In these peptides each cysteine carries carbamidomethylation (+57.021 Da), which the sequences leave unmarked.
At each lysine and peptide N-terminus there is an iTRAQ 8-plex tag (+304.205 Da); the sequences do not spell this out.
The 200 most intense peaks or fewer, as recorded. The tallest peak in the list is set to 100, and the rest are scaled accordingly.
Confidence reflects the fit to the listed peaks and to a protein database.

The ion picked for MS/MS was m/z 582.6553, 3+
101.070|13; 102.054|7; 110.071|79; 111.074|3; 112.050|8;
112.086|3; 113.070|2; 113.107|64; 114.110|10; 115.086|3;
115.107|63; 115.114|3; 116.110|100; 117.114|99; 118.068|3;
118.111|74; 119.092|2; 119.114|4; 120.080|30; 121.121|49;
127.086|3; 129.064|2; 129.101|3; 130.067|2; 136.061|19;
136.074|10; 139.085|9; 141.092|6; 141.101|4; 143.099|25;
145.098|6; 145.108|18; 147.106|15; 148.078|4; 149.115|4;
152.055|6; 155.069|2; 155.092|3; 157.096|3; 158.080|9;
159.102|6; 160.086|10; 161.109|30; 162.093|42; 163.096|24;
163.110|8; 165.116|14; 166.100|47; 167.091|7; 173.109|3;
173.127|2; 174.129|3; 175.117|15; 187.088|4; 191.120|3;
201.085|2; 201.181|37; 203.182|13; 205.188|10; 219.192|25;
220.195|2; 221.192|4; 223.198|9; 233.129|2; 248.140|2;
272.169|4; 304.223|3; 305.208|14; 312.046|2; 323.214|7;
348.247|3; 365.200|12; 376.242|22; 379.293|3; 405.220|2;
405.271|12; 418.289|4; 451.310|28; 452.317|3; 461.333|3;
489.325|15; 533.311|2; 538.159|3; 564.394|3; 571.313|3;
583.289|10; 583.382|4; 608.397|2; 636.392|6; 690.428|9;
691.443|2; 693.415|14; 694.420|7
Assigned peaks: y(1)+ = 451.310, y(2)+ = 564.394, b(1)+ = 376.242, b(2)+ = 489.325, b(3)+ = 636.392, b(4)+ = 693.415, y(4)-H3PO4+ = 690.428, a(1)+ = 348.247, a(2)+ = 461.333, a(3)+ = 608.397, imm. Q = 101.070, imm. H = 110.071, tag ion = 305.208, reporter = 113.107, reporter = 114.110, reporter = 115.107, reporter = 115.114, reporter = 116.110, reporter = 117.114, reporter = 118.111, reporter = 119.114, reporter = 121.121, imm. H M+1 = 111.074, y(1)+ M+1 = 452.317, b(4)+ M+1 = 694.420
Best hit: ALFGHQGS[Phospho]IK (0.98)
Formula: C62[13C]14H125N20[15N]2O22P
Calculated monoisotopic mass: 1744.9487 Da
Share of listed intensity explained: 53%
Bonds covered: 6 of 9
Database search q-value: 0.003
Taxon: Drosophila melanogaster
Observed mass: 1744.944 Da
Stretches of unproven order: H5-S8

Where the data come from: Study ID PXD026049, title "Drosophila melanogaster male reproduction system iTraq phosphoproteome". The sample derives from Drosophila melanogaster. Recorded for this sample: material: male reproductive system (testis, accessory gland, ejaculatory duct, ejaculatory bulb); extract: TiO2 phosphopeptide enrichment; mixed conditions: Wolbachia wMel-infected and uninfected males, 3 replicates each. The proteins had been digested by trypsin. Peptides were fragmented with HCD and the spectra were recorded on Q Exactive HF.